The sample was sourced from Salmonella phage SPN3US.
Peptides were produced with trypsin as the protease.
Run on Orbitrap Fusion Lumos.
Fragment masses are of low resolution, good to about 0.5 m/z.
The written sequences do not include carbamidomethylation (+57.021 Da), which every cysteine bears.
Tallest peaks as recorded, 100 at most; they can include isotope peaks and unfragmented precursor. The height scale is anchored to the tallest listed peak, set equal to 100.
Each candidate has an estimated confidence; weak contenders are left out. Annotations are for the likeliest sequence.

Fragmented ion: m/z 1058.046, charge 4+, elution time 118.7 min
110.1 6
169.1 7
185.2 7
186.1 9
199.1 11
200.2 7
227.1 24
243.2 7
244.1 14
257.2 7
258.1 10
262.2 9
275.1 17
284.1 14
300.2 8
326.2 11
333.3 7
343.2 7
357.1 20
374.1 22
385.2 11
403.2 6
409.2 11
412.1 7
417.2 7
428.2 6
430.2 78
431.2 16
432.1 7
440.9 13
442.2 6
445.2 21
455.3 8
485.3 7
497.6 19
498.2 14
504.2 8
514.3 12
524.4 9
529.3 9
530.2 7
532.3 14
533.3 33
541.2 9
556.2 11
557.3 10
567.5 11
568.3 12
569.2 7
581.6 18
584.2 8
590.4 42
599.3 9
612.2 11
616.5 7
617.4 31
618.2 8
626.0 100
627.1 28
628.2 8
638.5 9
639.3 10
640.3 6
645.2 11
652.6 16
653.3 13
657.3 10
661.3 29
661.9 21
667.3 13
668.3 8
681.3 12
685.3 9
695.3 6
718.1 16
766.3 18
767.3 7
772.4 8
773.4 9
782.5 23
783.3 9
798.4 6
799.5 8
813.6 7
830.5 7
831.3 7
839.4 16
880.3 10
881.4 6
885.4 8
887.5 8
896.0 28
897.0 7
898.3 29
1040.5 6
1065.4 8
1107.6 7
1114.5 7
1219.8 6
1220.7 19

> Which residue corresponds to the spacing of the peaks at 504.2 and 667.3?
Between the peaks lies a gap of 163.1, matching tyrosine (Y), for which the residue mass is 163.1.

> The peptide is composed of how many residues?
The peptide is 38 residues long.

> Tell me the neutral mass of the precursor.
4228.155 Da, where the mass equals 4 times (m/z − 1.00728).

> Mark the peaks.
y2 +DK: 262.2
y3 +A: 333.3
y4 +P: 430.2
y5 +V: 529.3
y6 +Q: 657.3
y7 +D: 772.4
y8 +L: 885.4
y10 +TK: 1114.5
y16²⁺: 898.3
b2 +HH: 275.1
b3 +Q: 403.2
b4 +T: 504.2
b5 +Y: 667.3
b6 +V: 766.3
b7 +N: 880.3
b7²⁺: 440.9
b9 +NA: 1065.4
b9²⁺: 533.3
b10²⁺ +N: 590.4
b11²⁺ +A: 626.0
b12²⁺ +A: 661.3
b13²⁺ +L: 718.1
b14²⁺ +E: 782.5
b15²⁺ +N: 839.4
b16²⁺ +L: 896.0
y4-H2O: 412.1
b2-H2O: 257.2
b3-H2O: 385.2
y6-H2O or a5: 639.3
y4 13C: 431.2
b6 13C: 767.3
b7 13C: 881.4

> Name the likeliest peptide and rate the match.
HHQTYVNNANAALENLPEFASLPVEELITKLDQVPADK (near certain, 99%)

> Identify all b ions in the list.
b2, b3, b4, b5, b6, b7, b9, b10, b11, b12, b13, b14, b15 and b16.

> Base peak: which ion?
Peak m/z 626.0 -> b11²⁺: the first 11 residues (HHQTYVNNANA), charge 2+.

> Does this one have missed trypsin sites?
1 found, after K30.